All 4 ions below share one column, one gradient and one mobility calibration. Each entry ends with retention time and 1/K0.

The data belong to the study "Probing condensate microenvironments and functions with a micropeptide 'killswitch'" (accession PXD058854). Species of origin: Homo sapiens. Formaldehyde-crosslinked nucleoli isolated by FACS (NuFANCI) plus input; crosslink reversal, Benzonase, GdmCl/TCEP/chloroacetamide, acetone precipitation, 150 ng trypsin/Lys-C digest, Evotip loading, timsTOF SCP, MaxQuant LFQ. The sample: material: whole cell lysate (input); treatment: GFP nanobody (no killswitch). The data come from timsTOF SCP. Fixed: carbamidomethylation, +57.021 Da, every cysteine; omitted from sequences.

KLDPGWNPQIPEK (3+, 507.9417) RT 30.1 min; 1/K0 = 0.804
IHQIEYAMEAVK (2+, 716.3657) RT 29.4 min; 1/K0 = 1.000
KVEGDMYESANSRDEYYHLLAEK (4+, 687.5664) RT 31.4 min; 1/K0 = 0.933
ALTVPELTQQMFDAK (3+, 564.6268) RT 50.0 min; 1/K0 = 0.813